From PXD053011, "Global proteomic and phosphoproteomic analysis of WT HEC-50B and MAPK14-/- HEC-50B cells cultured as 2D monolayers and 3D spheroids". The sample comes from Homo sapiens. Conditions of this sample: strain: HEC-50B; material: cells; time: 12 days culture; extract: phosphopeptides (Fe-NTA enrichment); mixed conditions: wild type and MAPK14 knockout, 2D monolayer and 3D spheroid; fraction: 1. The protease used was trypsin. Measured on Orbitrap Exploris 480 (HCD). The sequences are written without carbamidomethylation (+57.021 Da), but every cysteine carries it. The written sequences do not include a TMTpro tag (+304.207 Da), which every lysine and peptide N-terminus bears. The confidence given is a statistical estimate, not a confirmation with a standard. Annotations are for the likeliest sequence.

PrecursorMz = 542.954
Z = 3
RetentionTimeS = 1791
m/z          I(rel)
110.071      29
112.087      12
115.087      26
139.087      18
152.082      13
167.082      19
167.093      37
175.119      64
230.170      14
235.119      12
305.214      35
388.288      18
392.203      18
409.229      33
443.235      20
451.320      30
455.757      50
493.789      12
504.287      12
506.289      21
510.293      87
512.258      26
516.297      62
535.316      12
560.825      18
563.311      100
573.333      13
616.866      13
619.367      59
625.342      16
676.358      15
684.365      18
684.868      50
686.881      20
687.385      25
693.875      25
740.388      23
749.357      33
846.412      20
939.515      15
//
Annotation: 175.119 y1 +R, 409.229 y3 +PH, 619.367 y5 +PL, 392.203 y3-NH3, 939.515 y9-H3PO4, 573.333 b2-NH3, 455.757 b6-H3PO4^2+, 504.287 b7-H3PO4^2+, 560.825 b8-H3PO4^2+, 510.293 p-H3PO4^3+, 110.071 imm. H, 112.087 imm. R-NH3, 305.214 cleaved tag
Ranked matches:
  ERPGPS[Phospho]PLPHR: 0.99
Elemental formula: C62[13C]7H113N20[15N]2O21P; Calculated monoisotopic mass: 1625.8364 Da; Share of listed intensity explained: 39%; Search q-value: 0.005; Neutral mass: 1625.840 Da